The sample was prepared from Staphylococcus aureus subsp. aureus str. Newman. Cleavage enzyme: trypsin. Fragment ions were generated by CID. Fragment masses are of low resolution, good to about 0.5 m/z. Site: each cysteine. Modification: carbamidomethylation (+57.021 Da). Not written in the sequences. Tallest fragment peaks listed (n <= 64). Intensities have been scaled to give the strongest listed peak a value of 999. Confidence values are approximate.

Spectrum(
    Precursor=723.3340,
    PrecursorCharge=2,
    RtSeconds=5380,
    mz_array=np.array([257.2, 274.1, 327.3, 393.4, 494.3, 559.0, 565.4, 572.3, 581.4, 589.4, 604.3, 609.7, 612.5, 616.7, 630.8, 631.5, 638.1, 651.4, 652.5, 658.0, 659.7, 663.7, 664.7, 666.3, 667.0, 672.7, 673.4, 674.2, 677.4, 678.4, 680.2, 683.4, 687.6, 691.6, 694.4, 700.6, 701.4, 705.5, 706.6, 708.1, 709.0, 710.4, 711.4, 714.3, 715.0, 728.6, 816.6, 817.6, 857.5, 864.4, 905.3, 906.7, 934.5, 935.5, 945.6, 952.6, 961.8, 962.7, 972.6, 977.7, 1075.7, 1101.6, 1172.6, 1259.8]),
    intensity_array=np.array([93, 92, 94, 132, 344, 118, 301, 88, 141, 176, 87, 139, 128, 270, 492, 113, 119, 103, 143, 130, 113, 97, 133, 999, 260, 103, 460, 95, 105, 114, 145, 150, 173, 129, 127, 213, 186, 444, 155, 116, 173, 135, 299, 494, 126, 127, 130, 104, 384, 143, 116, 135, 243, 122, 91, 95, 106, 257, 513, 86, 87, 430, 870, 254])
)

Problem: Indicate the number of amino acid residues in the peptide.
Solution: The peptide is 12 residues long.

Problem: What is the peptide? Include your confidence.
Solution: WSAEDEYATFVK - almost certain

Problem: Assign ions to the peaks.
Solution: 393.4 (y3); 494.3 (y4); 565.4 (y5); 728.6 (y6); 857.5 (y7); 972.6 (y8); 1101.6 (y9); 1172.6 (y10); 1259.8 (y11); 630.8 (y11²⁺); 274.1 (b2); 589.4 (b5); 952.6 (b8); 711.4 (y6-NH3); 327.3 (b3-H2O); 934.5 (b8-H2O); 714.3 (parent-H2O²⁺); 935.5 (b8-H2O 13C)

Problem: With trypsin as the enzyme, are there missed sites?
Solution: None were missed.

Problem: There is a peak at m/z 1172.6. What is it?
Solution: Identity of m/z 1172.6: y10 - the last 10 residues (AEDEYATFVK), charge 1+.